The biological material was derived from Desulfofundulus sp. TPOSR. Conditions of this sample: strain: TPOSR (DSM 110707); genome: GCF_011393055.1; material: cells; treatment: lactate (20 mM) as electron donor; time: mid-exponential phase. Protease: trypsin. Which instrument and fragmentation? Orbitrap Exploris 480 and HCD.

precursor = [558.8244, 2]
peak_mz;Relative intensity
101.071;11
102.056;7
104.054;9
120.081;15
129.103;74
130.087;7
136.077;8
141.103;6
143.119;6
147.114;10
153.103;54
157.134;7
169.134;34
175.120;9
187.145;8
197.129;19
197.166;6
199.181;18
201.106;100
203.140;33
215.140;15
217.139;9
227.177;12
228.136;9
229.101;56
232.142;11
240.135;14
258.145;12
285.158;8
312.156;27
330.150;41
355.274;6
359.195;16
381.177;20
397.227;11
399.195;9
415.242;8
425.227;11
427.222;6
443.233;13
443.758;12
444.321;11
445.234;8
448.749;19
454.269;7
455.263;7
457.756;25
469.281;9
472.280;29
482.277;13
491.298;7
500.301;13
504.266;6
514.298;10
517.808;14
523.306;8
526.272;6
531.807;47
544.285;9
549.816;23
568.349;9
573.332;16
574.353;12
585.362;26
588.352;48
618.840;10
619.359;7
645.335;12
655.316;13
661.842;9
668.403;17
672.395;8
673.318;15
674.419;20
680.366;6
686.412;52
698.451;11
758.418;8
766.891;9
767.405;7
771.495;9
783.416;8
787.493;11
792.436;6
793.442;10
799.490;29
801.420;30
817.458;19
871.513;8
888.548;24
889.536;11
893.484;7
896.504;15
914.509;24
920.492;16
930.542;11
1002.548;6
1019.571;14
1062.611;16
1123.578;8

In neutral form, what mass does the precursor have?
1115.634 Da; that is (m/z − 1.00728) times 2.

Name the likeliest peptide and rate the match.
- PMTITEKILA (prob. 0.99)

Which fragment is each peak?
- 203.140: y2+
- 444.321: y4+
- 674.419: y6+
- 787.493: y7+
- 888.548: y8+
- 1019.571: y9+
- 229.101: b2+
- 330.150: b3+
- 443.233: b4+
- 544.285: b5+
- 673.318: b6+
- 801.420: b7+
- 914.509: b8+
- 457.756: b8++
- 514.298: b9++
- 871.513: y8-NH3+
- 1002.548: y9-NH3+
- 425.227: b4-H2O+
- 526.272: b5-H2O+
- 655.316: b6-H2O+
- 783.416: b7-H2O+
- 896.504: b8-H2O+
- 448.749: b8-H2O++
- 201.106: a2+
- 415.242: a4+
- 645.335: a6+
- 549.816: parent-H2O++
- 355.274: internal KIL
- 359.195: internal TEK
- 445.234: internal TITE
- 472.280: internal ITEK
- 102.056: E immonium
- 104.054: M immonium

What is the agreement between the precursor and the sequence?
The theoretical m/z is 558.8203, which gives an error of +7.4 ppm.